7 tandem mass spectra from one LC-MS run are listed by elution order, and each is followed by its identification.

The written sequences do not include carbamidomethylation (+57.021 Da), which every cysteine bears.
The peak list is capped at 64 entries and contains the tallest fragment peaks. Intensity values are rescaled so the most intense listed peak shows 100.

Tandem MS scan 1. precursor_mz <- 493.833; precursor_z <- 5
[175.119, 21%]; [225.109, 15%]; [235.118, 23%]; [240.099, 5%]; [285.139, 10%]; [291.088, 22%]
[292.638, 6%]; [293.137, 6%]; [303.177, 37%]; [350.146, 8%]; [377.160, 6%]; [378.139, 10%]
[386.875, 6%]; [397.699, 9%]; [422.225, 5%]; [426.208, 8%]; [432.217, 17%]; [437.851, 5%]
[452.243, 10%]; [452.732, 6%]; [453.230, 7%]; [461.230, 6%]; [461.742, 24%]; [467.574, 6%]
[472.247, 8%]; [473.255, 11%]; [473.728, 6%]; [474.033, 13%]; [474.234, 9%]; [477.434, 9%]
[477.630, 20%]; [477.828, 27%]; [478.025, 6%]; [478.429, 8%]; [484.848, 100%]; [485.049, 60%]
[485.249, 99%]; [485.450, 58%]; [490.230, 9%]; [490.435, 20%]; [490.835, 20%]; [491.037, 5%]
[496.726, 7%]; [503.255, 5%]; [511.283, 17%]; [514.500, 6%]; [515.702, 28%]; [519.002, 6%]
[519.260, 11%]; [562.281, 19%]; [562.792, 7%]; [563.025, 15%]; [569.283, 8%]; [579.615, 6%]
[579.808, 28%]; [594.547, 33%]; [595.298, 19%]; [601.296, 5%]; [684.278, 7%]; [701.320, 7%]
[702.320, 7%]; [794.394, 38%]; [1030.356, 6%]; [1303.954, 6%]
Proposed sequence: QEHPHTDSDLM(ox)HVKPQHEQR - fairly confident, 90%
Annotated peaks:
ion	m/z
y1	175.119
y2	303.177
y3	432.217
y4	569.283
y4^2	285.139
y6	794.394
y6^2	397.699
y7^2	461.742
y8^2	511.283
y9^2	579.808
y9^3	386.875
y7-H2O^2	452.732
y7-NH3^2	453.230
b2-H2O	240.099
b3-H2O	377.160
b3-NH3	378.139
b9-NH3^2	515.702
precursor-H2O^5	490.230
precursor-NH3^5	490.435

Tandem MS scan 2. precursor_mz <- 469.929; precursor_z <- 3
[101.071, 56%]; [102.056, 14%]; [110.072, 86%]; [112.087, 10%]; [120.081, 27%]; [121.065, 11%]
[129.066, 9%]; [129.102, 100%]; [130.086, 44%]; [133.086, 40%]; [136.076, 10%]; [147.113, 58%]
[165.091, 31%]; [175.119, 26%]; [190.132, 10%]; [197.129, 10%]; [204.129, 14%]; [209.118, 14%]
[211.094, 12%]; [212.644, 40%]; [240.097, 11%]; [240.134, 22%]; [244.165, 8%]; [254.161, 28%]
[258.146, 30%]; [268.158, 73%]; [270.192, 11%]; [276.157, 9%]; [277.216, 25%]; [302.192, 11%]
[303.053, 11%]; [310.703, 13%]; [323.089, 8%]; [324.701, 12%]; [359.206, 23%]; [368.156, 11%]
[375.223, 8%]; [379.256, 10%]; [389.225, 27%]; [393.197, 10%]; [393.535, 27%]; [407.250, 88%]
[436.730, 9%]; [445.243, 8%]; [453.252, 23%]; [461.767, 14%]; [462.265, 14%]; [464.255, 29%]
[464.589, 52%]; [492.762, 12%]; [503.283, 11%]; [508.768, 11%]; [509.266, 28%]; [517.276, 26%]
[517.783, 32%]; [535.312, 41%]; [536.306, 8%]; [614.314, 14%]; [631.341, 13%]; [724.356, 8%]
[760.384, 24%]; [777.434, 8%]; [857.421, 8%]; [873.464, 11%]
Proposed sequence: RIHQLEQQVEK - confident, 99%
Annotated peaks:
ion	m/z
y1	147.113
y2	276.157
y3	375.223
y4	503.283
y5	631.341
y6	760.384
y7	873.464
b2	270.192
b3	407.250
b3^2	204.129
b4	535.312
b4^2	268.158
b5^2	324.701
b6	777.434
b6^2	389.225
b7^2	453.252
b8^2	517.276
y1-H2O	129.102
y1-NH3	130.086
y2-H2O	258.146
y5-NH3	614.314
b8-NH3^2	508.768
a3	379.256
precursor-NH3^3	464.255
immonium Q	101.071
immonium E	102.056
immonium H	110.072
immonium R-NH3	112.087

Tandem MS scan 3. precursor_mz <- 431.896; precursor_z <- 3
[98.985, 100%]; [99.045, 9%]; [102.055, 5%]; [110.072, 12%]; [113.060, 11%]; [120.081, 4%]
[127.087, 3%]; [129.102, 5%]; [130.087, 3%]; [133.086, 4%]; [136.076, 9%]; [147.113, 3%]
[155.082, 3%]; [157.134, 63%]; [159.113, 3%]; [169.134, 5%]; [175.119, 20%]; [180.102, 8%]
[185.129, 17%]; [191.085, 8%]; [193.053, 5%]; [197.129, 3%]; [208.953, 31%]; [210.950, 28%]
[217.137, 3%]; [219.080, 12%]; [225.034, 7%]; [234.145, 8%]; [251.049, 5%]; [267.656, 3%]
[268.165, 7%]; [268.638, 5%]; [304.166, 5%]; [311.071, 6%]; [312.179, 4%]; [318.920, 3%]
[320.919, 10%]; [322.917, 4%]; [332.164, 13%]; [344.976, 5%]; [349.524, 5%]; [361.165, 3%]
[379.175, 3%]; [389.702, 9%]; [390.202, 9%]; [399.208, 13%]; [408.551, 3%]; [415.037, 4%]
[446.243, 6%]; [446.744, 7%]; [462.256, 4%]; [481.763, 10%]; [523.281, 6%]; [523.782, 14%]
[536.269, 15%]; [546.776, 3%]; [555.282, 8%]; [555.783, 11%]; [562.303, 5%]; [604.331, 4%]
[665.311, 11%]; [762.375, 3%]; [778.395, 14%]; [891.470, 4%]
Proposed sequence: ALM(ox)AILEHSHR - confident, 99%
Annotated peaks:
ion	m/z
y1	175.119
y2	312.179
y3	399.208
y4	536.269
y4^2	268.638
y5	665.311
y6	778.395
y6^2	389.702
y7^2	446.243
y8^2	481.763
y9^2	555.282
b2	185.129
b3	332.164
y9-CH4SO^2	523.281
b3-CH4SO	268.165
a2	157.134
a3	304.166
immonium E	102.055
immonium H	110.072

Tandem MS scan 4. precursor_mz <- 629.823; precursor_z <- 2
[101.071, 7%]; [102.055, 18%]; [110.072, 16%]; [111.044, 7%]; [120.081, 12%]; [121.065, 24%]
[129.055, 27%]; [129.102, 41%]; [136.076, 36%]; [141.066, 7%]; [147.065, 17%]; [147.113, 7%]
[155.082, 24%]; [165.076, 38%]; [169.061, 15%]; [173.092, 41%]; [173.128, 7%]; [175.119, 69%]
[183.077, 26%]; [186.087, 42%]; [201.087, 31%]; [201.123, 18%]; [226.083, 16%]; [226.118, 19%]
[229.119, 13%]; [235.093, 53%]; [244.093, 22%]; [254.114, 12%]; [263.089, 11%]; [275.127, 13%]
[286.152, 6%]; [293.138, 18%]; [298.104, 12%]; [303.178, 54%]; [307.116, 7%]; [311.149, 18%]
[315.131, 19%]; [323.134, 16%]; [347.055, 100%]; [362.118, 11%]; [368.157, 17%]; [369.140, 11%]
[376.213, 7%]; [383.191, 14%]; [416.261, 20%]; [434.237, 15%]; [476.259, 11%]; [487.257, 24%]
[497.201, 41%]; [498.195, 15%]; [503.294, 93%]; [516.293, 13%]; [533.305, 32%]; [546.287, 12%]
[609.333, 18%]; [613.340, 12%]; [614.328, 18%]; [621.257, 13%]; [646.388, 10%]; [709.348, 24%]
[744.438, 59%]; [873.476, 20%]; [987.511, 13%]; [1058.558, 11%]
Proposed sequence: EAANELQSIQR - confident, 99%
Annotated peaks:
ion	m/z
y1	175.119
y2	303.178
y3	416.261
y4	503.294
y6	744.438
y7	873.476
y8	987.511
y9	1058.558
b2	201.087
y2-NH3	286.152
y5-H2O	613.340
y5-NH3	614.328
b2-H2O	183.077
b3-H2O	254.114
b4-H2O	368.157
b4-NH3	369.140
b5-H2O	497.201
a1	102.055
a2	173.092
internal-ANE	315.131
immonium Q	101.071

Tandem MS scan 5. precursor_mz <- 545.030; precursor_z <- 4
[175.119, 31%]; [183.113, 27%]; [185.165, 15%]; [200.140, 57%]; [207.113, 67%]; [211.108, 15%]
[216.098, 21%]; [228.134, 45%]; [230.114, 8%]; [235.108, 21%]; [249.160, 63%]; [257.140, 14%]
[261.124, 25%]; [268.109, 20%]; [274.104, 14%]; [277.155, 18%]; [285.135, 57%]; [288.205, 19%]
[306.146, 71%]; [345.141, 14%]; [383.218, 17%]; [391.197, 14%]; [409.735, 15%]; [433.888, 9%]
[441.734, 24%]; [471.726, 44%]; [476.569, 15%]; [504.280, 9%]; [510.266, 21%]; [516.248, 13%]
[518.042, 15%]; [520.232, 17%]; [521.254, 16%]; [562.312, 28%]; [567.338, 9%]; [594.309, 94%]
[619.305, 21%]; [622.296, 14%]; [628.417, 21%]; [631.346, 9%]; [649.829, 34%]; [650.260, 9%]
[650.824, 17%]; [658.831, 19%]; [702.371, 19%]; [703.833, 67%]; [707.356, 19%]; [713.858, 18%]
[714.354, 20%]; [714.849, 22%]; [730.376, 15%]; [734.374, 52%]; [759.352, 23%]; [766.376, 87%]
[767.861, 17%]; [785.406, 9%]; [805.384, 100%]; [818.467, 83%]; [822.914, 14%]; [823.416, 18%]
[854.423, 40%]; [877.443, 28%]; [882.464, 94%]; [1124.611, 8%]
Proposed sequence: AAYLNLSQEPAHPAM(ox)ALHAR - confident, 99%
Annotated peaks:
ion	m/z
y1	175.119
y3	383.218
y5	567.338
y7	785.406
y8	882.464
y8^2	441.734
y9^2	510.266
y11^2	594.309
y12^2	658.831
y14^2	766.376
y15^2	822.914
b3	306.146
y8-CH4SO	818.467
y8-CH4SO^2	409.735
y11-CH4SO^2	562.312
y12-H2O^2	649.829
y13-H2O^2	713.858
y13-NH3^2	714.354
y14-CH4SO^2	734.374
b5-NH3	516.248
internal-SQE	345.141
internal-YLN	391.197
internal-YLNL	504.280
y13-NH3^2 M+1	714.849
y15^2 M+1	823.416

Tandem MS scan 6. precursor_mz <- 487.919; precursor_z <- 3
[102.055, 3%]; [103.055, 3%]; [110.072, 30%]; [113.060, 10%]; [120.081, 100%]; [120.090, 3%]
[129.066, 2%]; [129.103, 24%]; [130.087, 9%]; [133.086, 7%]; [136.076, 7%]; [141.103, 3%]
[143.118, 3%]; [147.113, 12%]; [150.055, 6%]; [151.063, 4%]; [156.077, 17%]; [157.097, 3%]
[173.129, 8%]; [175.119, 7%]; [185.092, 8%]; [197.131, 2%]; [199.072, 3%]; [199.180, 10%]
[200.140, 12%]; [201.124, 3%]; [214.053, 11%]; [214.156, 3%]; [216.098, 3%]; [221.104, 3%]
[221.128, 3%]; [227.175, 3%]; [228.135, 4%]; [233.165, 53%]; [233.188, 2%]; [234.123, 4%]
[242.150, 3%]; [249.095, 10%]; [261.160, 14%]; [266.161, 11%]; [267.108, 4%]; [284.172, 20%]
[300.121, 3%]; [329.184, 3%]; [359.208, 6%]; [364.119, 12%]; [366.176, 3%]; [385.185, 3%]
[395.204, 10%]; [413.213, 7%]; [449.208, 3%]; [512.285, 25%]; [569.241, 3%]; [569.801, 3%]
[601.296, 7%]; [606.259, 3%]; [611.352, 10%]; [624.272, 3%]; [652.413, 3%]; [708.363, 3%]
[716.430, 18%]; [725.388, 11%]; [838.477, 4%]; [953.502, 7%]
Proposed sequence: LFTM(ox)DLNVVEHK - confident, 99%
Annotated peaks:
ion	m/z
y1	147.113
y2	284.172
y3	413.213
y4	512.285
y5	611.352
y6	725.388
y7	838.477
y8	953.502
y10^2	601.296
b2	261.160
b5	624.272
y1-H2O	129.103
y1-NH3	130.087
y2-H2O	266.161
y3-H2O	395.204
y6-NH3	708.363
b5-H2O	606.259
a2	233.165
internal-LN-CO	200.140
internal-LN	228.135
internal-EH	267.108
internal-TM(ox)D	364.119
internal-VEH	366.176
immonium E	102.055
immonium H	110.072
immonium F	120.081

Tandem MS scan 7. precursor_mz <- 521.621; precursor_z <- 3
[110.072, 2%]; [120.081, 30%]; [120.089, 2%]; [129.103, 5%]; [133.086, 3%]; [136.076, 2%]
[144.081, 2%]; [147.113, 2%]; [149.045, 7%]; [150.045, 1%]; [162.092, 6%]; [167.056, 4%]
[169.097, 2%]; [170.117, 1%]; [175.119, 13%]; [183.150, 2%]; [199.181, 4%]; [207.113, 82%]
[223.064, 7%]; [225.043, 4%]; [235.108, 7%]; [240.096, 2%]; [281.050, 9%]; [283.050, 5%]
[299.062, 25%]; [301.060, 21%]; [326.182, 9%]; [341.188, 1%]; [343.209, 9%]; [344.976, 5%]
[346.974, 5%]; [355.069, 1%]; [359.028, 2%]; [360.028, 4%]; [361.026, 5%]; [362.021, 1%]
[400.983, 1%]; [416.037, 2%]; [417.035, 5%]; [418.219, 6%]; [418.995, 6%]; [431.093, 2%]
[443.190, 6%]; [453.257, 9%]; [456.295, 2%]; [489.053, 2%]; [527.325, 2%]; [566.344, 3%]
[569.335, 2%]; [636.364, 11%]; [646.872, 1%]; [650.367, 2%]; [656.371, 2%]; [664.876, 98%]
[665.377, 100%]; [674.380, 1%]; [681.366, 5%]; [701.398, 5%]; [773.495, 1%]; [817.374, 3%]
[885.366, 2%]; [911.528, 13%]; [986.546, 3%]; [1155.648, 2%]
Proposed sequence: SFGGFRPLSSALPAR - confident, 99%
Annotated peaks:
ion	m/z
y1	175.119
y3	343.209
y4	456.295
y5	527.325
y7	701.398
y9	911.528
y12^2	636.364
y13^2	664.876
b2	235.108
y3-NH3	326.182
a2	207.113
internal-PA	169.097
internal-GGFR	418.219
immonium F	120.081
y13^2 M+1	665.377

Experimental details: Biological source: Homo sapiens. Sample conditions: strain: COLO320. Cleavage enzyme: trypsin. Fragmentation: HCD.